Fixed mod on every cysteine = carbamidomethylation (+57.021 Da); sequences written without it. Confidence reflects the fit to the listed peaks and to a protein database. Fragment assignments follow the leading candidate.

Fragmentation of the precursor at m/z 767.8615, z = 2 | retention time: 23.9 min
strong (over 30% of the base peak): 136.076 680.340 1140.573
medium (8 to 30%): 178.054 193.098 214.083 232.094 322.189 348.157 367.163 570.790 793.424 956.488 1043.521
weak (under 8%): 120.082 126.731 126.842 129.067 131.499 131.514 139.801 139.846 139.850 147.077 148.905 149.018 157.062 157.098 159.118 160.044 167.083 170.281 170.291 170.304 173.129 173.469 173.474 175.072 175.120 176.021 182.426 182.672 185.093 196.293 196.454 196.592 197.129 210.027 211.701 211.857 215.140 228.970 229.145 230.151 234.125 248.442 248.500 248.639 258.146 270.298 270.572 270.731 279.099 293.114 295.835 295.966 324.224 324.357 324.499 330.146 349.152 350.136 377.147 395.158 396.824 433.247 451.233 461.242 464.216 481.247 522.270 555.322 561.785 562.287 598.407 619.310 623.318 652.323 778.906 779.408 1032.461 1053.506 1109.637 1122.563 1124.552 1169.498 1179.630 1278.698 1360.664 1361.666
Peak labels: y_10 at 1140.573 | y_6 at 680.340 | immonium Y at 136.076 | a_4 at 367.163 | b_3-H2O at 214.083 | y_7 at 793.424 | y_9 at 1043.521 | b_3 at 232.094 | y_8 at 956.488 | y_10++ at 570.790 | int YPS at 348.157 | y_2 at 322.189 | int PS at 185.093 | b_2 at 175.072 | int YPS-H2O at 330.146 | y_5 at 623.318 | y_1 at 175.120 | y_10-H2O at 1122.563 | b_2-H2O at 157.062 | b_4 at 395.158 | y_4 at 522.270 | int PSYI at 461.242 | int PS-CO at 157.098 | y_12 M+1 at 1361.666 | int PS-H2O at 167.083 | immonium F at 120.082 | a_2 at 147.077 | int PSYIGT at 619.310 | y_12 at 1360.664 | y_10-H2O++ M+1 at 562.287 | y_3 at 451.233 | y_11++ at 652.323 | b_4-H2O at 377.147 | y_10-H2O++ at 561.785
Assignment: SSGYPSYIGTAEFR, probability 99%
Molecular formula: C69H99N17O23
Calculated mass: 1533.7100 Da
Backbone bonds with an ion: 12 of 13
Protein's organism: Kuenenia stuttgartiensis
Precursor neutral mass: 1533.708 Da

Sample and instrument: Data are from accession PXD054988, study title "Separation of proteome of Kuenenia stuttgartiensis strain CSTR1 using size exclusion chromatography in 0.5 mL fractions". Sampled organism(s): Candidatus Kuenenia stuttgartensis. Protein digestion was performed with trypsin. The fragmentation method was HCD, and the measurements were made on Orbitrap Fusion.